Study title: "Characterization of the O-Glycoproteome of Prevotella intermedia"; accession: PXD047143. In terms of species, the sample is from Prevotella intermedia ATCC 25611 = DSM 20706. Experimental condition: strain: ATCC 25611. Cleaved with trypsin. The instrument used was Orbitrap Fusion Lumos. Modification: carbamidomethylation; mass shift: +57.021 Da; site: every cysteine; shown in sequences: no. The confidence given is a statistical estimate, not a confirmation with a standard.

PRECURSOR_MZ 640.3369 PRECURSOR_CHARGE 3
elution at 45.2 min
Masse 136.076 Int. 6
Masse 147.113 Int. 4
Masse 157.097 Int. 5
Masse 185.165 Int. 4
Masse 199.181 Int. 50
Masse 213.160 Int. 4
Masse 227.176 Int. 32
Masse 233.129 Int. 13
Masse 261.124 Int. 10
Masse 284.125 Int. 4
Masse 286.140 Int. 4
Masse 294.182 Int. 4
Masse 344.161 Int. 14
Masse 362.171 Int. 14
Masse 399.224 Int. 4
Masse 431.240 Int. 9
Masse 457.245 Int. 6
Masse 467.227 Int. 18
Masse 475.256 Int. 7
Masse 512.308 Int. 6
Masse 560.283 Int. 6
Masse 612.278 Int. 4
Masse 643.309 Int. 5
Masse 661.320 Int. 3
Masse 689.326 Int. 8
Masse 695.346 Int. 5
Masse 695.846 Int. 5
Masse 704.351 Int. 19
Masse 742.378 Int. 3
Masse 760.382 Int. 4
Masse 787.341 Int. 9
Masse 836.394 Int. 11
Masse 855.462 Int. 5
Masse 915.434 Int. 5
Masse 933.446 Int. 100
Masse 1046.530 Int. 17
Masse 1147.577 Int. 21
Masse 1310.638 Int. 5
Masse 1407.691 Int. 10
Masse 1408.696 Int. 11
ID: ILVGEPYTLPFEEHFK
Est. probability: 99%
Modifications: none; Formula: C93H135N19O25; Calculated mass: 1917.9877 Da; Mass error: +0.6 ppm; Protein's organism: Prevotella intermedia; Peptide ends: one end was not made by the enzyme; Stretches of unproven order: V3-E5
What each peak is: y1+ = 147.113; y2+ = 294.182; y3+ = 431.240; y4+ = 560.283; y5+ = 689.326; y6+ = 836.394; y7+ = 933.446; y7++ = 467.227; y8+ = 1046.530; y9+ = 1147.577; y10+ = 1310.638; y11+ = 1407.691; y11++ = 704.351; b2+ = 227.176; b5+ = 512.308; y7-H2O+ = 915.434; y11-H2O++ = 695.346; b8-H2O+ = 855.462; a2+ = 199.181; int(VG) = 157.097; int(LV-CO) = 185.165; int(LV) = 213.160; int(PY-CO) = 233.129; int(PY) = 261.124; int(GEP) = 284.125; int(VGE) = 286.140; int(PYT-H2O) = 344.161; int(PYT) = 362.171; int(LVGE) = 399.224; int(PYTL) = 475.256; int(PFEEHF) = 787.341; imm(Y) = 136.076; y11-H2O++ iso1 = 695.846; y11+ iso1 = 1408.696